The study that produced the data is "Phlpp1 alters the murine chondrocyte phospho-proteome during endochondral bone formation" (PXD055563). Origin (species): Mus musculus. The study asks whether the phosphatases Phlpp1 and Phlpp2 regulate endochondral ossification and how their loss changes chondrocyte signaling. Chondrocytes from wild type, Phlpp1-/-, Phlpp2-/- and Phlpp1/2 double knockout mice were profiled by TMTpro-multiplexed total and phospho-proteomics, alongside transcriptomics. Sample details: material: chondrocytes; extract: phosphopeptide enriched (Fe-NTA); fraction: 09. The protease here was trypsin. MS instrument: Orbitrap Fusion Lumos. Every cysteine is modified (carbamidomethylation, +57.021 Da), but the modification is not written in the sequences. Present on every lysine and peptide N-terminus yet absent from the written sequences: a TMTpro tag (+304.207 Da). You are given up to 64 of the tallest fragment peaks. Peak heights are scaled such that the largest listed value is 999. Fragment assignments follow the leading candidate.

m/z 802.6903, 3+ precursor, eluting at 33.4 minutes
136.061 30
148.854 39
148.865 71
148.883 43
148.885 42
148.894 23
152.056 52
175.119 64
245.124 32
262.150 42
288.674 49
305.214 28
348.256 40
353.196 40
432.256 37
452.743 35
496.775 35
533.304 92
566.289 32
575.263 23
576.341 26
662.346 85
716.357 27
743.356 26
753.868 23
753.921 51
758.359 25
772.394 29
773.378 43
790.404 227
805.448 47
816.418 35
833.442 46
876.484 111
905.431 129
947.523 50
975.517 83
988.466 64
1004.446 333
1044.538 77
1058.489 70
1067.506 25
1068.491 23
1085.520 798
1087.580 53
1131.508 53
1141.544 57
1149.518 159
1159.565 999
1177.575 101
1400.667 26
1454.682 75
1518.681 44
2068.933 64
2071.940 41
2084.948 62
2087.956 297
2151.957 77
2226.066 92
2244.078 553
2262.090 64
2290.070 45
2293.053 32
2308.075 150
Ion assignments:
- y1 +R, 175.119
- y2 +S, 262.150
- y4 +AV, 432.256
- y5 +T, 533.304
- y6 +E, 662.346
- y7 +Q, 790.404
- y8 +D, 905.431
- y10 +PM(+15.99), 1149.518
- y10^2, 575.263
- b2 +RD, 576.341
- b2^2, 288.674
- b3^2 +E, 353.196
- b4 +Q, 833.442
- b5^2 +A, 452.743
- b6 +A, 975.517
- y2-NH3, 245.124
- y7-H2O, 772.394
- y7-NH3, 773.378
- y9-CH4SO, 988.466
- y10-CH4SO, 1085.520
- y10-H2O, 1131.508
- b4-NH3, 816.418
- b7-H3PO4, 1044.538
- b8-H3PO4, 1159.565
- b11-H3PO4, 1518.681
- a4, 805.448
- a6, 947.523
- intact tag, 305.214
Assignment: RDEQAAS(+79.97)DPM(+15.99)DQETAVSR
ID confidence: 99%
Runners-up: none in contention
Mods: phosphorylation on S7 and oxidation on M10 | Share of listed intensity explained: 54% | Bond coverage: 13 of 17 | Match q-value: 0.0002 | From protein: Protein MON2 homolog (Mon2, B9EKJ3) | Protein's organism: Mus musculus